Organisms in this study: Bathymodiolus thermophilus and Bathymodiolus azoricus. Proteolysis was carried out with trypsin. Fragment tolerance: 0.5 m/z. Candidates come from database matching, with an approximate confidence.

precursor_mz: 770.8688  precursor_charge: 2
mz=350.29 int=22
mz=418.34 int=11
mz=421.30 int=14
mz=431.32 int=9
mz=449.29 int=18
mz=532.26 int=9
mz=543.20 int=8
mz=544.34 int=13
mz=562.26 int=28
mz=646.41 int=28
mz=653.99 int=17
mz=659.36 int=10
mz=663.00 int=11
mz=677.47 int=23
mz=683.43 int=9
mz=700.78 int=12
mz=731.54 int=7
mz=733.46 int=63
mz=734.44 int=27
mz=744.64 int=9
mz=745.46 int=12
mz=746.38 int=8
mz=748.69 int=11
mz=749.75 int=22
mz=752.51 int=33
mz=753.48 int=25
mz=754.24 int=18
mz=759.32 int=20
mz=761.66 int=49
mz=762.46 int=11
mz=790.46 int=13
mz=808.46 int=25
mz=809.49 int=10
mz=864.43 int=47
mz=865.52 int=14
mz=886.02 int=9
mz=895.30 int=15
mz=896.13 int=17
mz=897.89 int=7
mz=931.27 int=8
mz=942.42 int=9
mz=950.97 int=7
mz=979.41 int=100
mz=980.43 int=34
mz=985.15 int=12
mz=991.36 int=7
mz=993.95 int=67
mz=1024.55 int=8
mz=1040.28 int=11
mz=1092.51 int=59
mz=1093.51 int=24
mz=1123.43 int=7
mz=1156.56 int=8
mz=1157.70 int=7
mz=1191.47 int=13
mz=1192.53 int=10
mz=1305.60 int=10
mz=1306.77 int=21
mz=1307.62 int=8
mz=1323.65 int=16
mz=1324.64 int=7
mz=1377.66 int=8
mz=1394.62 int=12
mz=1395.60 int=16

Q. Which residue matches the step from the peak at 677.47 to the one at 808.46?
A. Peak-to-peak difference 130.99; matches methionine (M), residue mass 131.04.

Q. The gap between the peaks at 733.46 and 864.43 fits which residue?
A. Gap 130.97: methionine (M), residue mass 131.04.

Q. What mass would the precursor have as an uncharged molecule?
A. Subtract 1.00728 from the m/z and multiply the result by 2: 1539.723 Da.

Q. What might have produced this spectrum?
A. {"SFDVLDMSNNSIAK": "secure"}

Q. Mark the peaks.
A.
y4: 418.34
y5: 532.26
y6: 646.41
y7: 733.46
y8: 864.43
y9: 979.41
y10: 1092.51
y11: 1191.47
y12: 1306.77
y12^2: 653.99
b3: 350.29
b4: 449.29
b5: 562.26
b6: 677.47
b7: 808.46
b8: 895.30
b10: 1123.43
b12: 1323.65
b13: 1394.62
b4-H2O: 431.32
b5-H2O: 544.34
b6-H2O: 659.36
b7-H2O: 790.46
b9-H2O: 991.36
b12-H2O: 1305.60
b13-NH3: 1377.66
a4: 421.30
precursor-H2O^2: 761.66
y7 iso1: 734.44
b7 iso1: 809.49
y8 iso1: 865.52
y9 iso1: 980.43
y10 iso1: 1093.51
y12 iso1: 1307.62
b12 iso1: 1324.64

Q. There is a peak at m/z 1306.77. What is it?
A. It is y12 at m/z 1306.77: the last 12 residues (DVLDMSNNSIAK), charge 1+.

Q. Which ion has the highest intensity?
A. m/z 979.41 is y9: the last 9 residues (DMSNNSIAK), charge 1+.

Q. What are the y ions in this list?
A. y4, y5, y6, y7, y8, y9, y10, y11 and y12.

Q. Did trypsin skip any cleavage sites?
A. Missed sites: 0.